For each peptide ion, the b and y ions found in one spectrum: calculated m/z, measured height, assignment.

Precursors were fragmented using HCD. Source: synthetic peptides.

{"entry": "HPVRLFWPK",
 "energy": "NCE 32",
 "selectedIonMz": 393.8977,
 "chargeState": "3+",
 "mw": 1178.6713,
 "productMz": [147.113, 235.119, 244.166, 245.648, 302.190, 375.724, 430.245, 468.764, 473.287, 490.288, 517.290, 521.813, 577.313, 690.397, 750.441, 846.498, 936.520, 945.567],
 "I": [303, 136, 1000, 77, 49, 312, 86, 194, 44, 14, 51, 601, 19, 23, 260, 38, 37, 32],
 "ann": ["y1", "b2", "y2", "b4^2", "b5^2", "b6^2", "y3", "b7^2", "y7^2", "b4", "b8^2", "y8^2", "y4", "y5", "b6", "y6", "b7", "y7"]}

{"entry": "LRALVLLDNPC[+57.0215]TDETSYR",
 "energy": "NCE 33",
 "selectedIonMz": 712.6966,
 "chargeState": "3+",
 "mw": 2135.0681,
 "productMz": [175.119, 270.192, 333.737, 338.182, 425.214, 454.314, 516.209, 526.262, 553.382, 564.735, 655.305, 666.466, 770.332, 779.550, 871.379, 894.577, 1008.620, 1031.410, 1128.463, 1357.532],
 "I": [272, 55, 26, 90, 175, 138, 50, 390, 645, 930, 498, 956, 437, 284, 926, 1000, 871, 585, 635, 46],
 "ann": ["y1", "b2", "b6^2", "y2", "y3", "b4", "y8^2", "y4", "b5", "y9^2", "y5", "b6", "y6", "b7", "y7", "b8", "b9", "y8", "y9", "y11"]}

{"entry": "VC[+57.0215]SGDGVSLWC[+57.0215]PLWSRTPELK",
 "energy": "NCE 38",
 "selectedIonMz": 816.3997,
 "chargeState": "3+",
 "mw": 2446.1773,
 "productMz": [147.113, 260.106, 260.197, 486.292, 587.340, 613.848, 693.864, 743.441, 830.473, 886.961, 1016.552, 1022.520, 1129.636, 1226.689, 1386.720, 1572.799],
 "I": [393, 508, 459, 222, 61, 130, 55, 149, 354, 37, 335, 62, 60, 1000, 328, 128],
 "ann": ["y1", "b2", "y2", "y4", "y5", "y10^2", "y11^2", "y6", "y7", "y14^2", "y8", "y17^2", "y9", "y10", "y11", "y12"]}

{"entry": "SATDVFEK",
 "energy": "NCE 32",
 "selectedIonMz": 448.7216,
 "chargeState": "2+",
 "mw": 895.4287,
 "productMz": [147.113, 159.076, 260.124, 276.155, 369.687, 375.151, 405.206, 423.224, 522.292, 637.319, 738.367, 809.404],
 "I": [217, 624, 35, 282, 31, 16, 14, 492, 420, 395, 1000, 97],
 "ann": ["y1", "b2", "b3", "y2", "y6^2", "b4", "y7^2", "y3", "y4", "y5", "y6", "y7"]}

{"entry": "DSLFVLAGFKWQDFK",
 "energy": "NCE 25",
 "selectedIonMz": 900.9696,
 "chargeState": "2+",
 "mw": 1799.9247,
 "productMz": [147.113, 203.066, 294.181, 316.150, 409.208, 463.219, 537.267, 562.287, 620.330, 669.864, 675.371, 723.346, 743.398, 746.408, 799.940, 843.456, 851.441, 998.509, 1055.531, 1126.568, 1239.652, 1338.720, 1392.731, 1507.758, 1654.826],
 "I": [190, 50, 1000, 315, 156, 407, 67, 406, 69, 139, 203, 175, 213, 187, 78, 136, 133, 149, 672, 610, 388, 229, 101, 471, 69],
 "ann": ["y1", "b2", "y2", "b3", "y3", "b4", "y4", "b5", "y10^2", "y11^2", "b6", "y5", "y12^2", "b7", "y13^2", "y14^2", "y6", "y7", "y8", "y9", "y10", "y11", "b12", "b13", "b14"]}